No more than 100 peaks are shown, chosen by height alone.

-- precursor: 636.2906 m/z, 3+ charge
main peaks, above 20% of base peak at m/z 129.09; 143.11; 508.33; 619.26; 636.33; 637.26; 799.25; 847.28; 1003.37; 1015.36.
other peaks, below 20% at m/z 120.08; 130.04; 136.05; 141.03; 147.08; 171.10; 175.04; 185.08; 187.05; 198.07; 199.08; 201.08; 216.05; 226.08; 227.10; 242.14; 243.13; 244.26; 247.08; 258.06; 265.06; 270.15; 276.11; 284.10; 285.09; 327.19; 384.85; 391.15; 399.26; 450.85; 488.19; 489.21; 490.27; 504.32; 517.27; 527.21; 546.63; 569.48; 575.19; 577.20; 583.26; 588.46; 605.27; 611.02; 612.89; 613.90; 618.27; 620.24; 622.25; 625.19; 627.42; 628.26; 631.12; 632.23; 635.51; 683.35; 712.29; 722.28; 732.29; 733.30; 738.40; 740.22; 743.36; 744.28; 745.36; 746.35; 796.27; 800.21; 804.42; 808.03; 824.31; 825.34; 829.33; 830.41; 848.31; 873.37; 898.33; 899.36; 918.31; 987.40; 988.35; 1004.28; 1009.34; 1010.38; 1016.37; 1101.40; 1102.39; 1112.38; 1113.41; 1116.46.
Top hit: EYENFSKGETFSPSER
ID confidence: very high
Could also be: none in contention
Mods: none
Molecular formula: C83H119N21O31
Calculated mass: 1905.8381 Da
Error: +6.2 ppm
Intensity explained: 14%
Order taken from the database: E1-Y2, N4-F5, G8-T10, S14-E15
Assignments: 175.04 (y1); 391.15 (y3); 488.19 (y4); 575.19 (y5); 722.28 (y6); 1009.34 (y9); 569.48 (y10^2+); 612.89 (y11^2+); 743.36 (y13^2+); 808.03 (y14^2+); 898.33 (b7); 265.06 (a2); 120.08 (Imm-F); 136.05 (Imm-Y); 899.36 (b7 isotope); 1010.38 (y9 isotope)

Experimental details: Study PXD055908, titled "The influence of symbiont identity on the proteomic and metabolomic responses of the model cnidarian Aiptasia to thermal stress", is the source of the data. The sample comes from Exaiptasia diaphana. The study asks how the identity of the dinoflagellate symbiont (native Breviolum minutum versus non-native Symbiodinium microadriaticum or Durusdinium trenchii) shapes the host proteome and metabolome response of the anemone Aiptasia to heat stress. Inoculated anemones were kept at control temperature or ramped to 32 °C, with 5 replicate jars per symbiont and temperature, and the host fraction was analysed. Sample conditions: material: host tissue fraction (symbionts removed). Protease for the digest: trypsin. Acquisition details: instrument Orbitrap Fusion Lumos, fragmentation HCD. Fragment masses are of low resolution, good to about 0.5 m/z.